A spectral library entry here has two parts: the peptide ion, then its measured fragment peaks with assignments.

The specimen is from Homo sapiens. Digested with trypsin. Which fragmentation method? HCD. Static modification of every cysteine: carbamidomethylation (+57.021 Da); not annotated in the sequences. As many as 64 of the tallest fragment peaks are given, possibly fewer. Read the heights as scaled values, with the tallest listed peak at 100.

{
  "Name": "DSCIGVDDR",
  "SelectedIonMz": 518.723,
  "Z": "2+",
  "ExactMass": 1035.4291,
  "peaks": [[102.055, 3], [105.066, 4], [110.072, 5], [116.071, 2], [120.081, 4], [129.102, 14, "internal-GV-CO"], [130.050, 4], [130.086, 5], [133.043, 41, "imm C(cam)"], [136.076, 5], [147.113, 6], [149.045, 5], [155.081, 3], [155.118, 3], [157.061, 6], [157.097, 4, "internal-GV"], [158.092, 6, "y1-NH3"], [167.055, 11], [171.076, 3], [173.092, 3], [173.128, 5], [175.071, 16, "a2"], [175.119, 27, "y1"], [183.113, 4], [185.056, 3, "b2-H2O"], [186.087, 3], [202.082, 7], [203.066, 7, "b2"], [211.108, 5], [226.118, 3], [246.127, 18], [248.070, 3, "internal-SC"], [254.077, 16], [262.139, 3], [272.087, 9], [272.172, 3], [273.119, 3, "y2-NH3"], [281.051, 5], [290.145, 40, "y2"], [299.061, 31], [344.977, 8], [345.086, 38, "b3-H2O"], [357.178, 3], [359.028, 4], [363.097, 17, "b3"], [374.102, 5], [376.196, 4], [385.172, 5], [388.145, 3, "y3-NH3"], [405.173, 6, "y3"], [415.037, 6], [417.692, 3, "y7++"], [426.719, 5], [504.240, 7, "y4"], [544.235, 3, "y5-NH3"], [561.262, 100, "y5"], [594.297, 6], [674.346, 39, "y6"], [751.381, 10], [810.372, 11], [834.376, 13, "y7"], [852.426, 6], [924.414, 4], [931.388, 3]]
}
Match confidence: 99%